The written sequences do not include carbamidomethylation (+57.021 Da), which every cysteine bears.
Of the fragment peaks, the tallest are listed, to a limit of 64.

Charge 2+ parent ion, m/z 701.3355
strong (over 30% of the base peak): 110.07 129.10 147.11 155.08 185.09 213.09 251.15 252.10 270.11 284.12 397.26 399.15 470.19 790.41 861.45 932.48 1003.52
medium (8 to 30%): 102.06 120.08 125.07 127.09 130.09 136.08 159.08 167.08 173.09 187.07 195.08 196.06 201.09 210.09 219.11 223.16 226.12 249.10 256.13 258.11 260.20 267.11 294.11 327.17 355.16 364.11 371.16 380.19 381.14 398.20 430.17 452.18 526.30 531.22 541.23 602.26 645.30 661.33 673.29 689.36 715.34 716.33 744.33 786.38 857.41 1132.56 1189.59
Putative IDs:
1) DPGEAAATYEHIK	confident
Calculated mass: 1400.6572 Da
Precursor mass error: -0.5 ppm
Intensity explained: 83%
Cleavages seen: 11 of 12
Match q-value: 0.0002
Organism: Mus musculus
Observed mass: 1400.656 Da
Order not fixed by the main ion series: D1-P2
Ion assignments: [(102.06, "imm. E"), (110.07, "imm. H"), (127.09, "internal PG-CO"), (129.10, "y1-H2O"), (130.09, "y1-NH3"), (136.08, "imm. Y"), (147.11, "y1"), (155.08, "internal PG"), (159.08, "internal GE-CO"), (173.09, "internal AT"), (185.09, "a2"), (187.07, "internal GE"), (195.08, "b2-H2O"), (201.09, "internal EA"), (213.09, "b2"), (223.16, "internal HI-CO"), (249.10, "internal EH-H2O"), (251.15, "internal HI"), (252.10, "b3-H2O"), (258.11, "internal GEA"), (260.20, "y2"), (267.11, "internal EH"), (270.11, "b3"), (284.12, "internal PGE"), (355.16, "internal PGEA"), (371.16, "a4"), (380.19, "internal EHI"), (381.14, "b4-H2O"), (397.26, "y3"), (399.15, "b4"), (430.17, "internal YEH"), (452.18, "b5-H2O"), (470.19, "b5"), (526.30, "y4"), (531.22, "internal TYEH"), (541.23, "b6"), (689.36, "y5"), (790.41, "y6"), (861.45, "y7"), (932.48, "y8"), (1003.52, "y9"), (1132.56, "y10"), (1189.59, "y11")]

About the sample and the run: Sample origin: Mus musculus. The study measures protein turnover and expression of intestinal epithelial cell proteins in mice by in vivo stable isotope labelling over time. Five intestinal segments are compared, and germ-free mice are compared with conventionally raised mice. Sample conditions: treatment: germ-free. Digested with trypsin. Fragmentation technique: HCD.